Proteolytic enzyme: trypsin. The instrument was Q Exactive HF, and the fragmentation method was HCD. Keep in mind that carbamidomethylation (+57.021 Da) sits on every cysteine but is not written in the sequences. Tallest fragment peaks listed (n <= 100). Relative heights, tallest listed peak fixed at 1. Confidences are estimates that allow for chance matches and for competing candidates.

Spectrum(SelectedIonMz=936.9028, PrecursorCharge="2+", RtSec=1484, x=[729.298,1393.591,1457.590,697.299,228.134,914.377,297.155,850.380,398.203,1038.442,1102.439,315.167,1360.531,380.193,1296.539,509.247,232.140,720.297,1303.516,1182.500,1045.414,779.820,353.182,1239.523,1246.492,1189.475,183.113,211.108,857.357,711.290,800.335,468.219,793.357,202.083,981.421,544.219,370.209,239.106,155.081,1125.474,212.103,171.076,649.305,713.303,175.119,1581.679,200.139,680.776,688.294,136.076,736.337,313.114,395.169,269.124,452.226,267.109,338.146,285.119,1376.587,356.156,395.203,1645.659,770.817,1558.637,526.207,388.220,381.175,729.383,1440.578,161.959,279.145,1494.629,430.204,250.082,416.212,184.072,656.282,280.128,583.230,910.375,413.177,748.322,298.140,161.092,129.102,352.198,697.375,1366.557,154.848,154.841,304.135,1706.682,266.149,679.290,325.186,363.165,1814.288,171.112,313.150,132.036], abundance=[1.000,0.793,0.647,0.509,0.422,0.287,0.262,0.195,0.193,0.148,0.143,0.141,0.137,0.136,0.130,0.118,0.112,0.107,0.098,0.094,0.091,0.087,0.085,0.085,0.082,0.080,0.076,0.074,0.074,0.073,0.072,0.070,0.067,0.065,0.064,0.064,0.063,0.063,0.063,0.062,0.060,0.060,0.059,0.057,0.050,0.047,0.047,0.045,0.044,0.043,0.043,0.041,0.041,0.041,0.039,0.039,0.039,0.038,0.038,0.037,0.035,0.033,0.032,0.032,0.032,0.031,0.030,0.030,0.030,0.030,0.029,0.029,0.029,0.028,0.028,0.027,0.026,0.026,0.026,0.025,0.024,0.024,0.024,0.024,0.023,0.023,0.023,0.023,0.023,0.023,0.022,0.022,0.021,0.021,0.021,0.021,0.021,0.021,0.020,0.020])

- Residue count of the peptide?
  The peptide is 21 residues long.

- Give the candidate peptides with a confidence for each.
  1) LNSTPGGGSGMGGSGM[+15.9949]GGYGR [99%]

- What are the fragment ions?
  175.119 y1, 232.140 y2, 395.203 y3, 452.226 y4, 509.247 y5, 656.282 y6, 713.303 y7, 800.335 y8, 857.357 y9, 914.377 y10, 1045.414 y11, 1102.439 y12, 1189.475 y13, 1246.492 y14, 1303.516 y15, 1360.531 y16, 680.776 y16 2+, 1457.590 y17, 729.298 y17 2+, 1558.637 y18, 779.820 y18 2+, 1645.659 y19, 228.134 b2, 315.167 b3, 416.212 b4, 649.305 y7-CH4SO, 736.337 y8-CH4SO, 793.357 y9-CH4SO, 850.380 y10-CH4SO, 981.421 y11-CH4SO, 1038.442 y12-CH4SO, 1125.474 y13-CH4SO, 1182.500 y14-CH4SO, 1239.523 y15-CH4SO, 1296.539 y16-CH4SO, 1393.591 y17-CH4SO, 697.299 y17-CH4SO 2+, 720.297 y17-H2O 2+, 1494.629 y18-CH4SO, 770.817 y18-H2O 2+, 1581.679 y19-CH4SO, 211.108 b2-NH3, 297.155 b3-H2O, 298.140 b3-NH3, 398.203 b4-H2O, 200.139 a2, 388.220 a4, 155.081 int PG, 184.072 int NS-H2O, 202.083 int NS, 212.103 int PGG, 269.124 int PGGG, 313.150 int TPGG, 356.156 int PGGGS, 413.177 int PGGGSG, 136.076 imm. Y

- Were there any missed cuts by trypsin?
  No missed sites.

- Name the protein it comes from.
  Heterogeneous nuclear ribonucleoprotein H3 (HNRNPH3, P31942), residues 267 to 287.

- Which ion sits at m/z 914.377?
  The peak at m/z 914.377 is assigned to y10, which represents the last 10 residues (GGSGMGGYGR), charge 1+.

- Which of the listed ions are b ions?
  b2, b3 and b4.